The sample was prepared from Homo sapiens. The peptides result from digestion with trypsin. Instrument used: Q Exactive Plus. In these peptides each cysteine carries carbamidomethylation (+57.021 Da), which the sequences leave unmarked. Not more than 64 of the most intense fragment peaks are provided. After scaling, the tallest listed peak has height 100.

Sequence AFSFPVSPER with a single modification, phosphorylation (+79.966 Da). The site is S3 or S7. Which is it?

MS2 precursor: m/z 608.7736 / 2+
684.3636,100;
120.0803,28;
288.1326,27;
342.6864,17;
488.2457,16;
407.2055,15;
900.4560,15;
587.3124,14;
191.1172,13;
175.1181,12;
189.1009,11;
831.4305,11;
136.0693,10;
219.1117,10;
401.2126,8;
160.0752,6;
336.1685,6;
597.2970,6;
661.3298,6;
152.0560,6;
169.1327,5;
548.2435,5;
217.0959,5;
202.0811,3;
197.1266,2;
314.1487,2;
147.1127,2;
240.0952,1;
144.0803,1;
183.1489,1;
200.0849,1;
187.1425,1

It is S3, and not S7, that fits y6++ at 342.6864, y4+ at 488.2457 and y6+ at 684.3636. It sits on S3: AFS(ph)FPVSPER.

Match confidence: 99%
Peak identities: 684.36 is y6+, 120.08 is imm F, 288.13 is b3-H3PO4+, 342.69 is y6++, 488.25 is y4+, 900.46 is y8-H3PO4+, 587.31 is y5+, 191.12 is a2+, 175.12 is y1+, 831.43 is y7+, 219.11 is b2+, 401.21 is y3+, 169.13 is PV-CO internal, 197.13 is PV internal